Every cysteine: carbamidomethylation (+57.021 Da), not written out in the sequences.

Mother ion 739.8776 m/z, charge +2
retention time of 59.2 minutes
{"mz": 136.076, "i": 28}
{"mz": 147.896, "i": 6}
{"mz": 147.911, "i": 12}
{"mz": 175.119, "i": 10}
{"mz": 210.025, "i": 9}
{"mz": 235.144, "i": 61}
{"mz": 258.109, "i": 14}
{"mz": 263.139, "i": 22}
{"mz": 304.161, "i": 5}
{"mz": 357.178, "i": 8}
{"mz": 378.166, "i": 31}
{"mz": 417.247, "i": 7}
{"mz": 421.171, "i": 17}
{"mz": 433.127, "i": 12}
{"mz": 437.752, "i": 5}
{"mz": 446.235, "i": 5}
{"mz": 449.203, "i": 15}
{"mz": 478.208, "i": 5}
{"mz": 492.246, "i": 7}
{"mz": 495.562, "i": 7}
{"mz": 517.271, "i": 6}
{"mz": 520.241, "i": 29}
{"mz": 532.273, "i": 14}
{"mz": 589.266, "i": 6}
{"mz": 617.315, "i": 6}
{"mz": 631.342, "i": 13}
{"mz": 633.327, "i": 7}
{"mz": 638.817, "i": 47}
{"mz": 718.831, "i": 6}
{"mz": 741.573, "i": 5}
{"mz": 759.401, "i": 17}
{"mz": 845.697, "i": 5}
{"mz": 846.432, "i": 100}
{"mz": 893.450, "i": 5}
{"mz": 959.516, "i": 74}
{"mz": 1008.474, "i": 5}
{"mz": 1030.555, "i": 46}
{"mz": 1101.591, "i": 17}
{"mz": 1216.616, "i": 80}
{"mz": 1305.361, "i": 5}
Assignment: YVDAAISQVDIER
ID confidence: almost certain, 99%
Close rivals: none close
Calculated mass: 1477.7413 Da | Matched intensity: 78% | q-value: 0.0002 | Protein: Small ribosomal subunit protein uS3 (rpsC, Q3ZZL8) | Protein positions: 47-59 | Order not shown by the fragments: Y1-V2
What each peak is:
y1	175.12
y2	304.16
y3	417.25
y4	532.27
y5	631.34
y6	759.40
y7	846.43
y8	959.52
y9	1030.56
y10	1101.59
y11	1216.62
b2	263.14
b3	378.17
b4	449.20
b5	520.24
b6	633.33
a2	235.14
a5	492.25
internal DAA	258.11
internal VDAA	357.18
imm(Y)	136.08

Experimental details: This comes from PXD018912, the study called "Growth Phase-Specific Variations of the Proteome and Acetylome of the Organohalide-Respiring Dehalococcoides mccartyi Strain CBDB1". The material is from Dehalococcoides mccartyi CBDB1. Recorded for this sample: strain: CBDB1; material: cells; medium: carbonate-buffered synthetic medium with acetate, hydrogen and 1,2,3-trichlorobenzene. Digest: trypsin.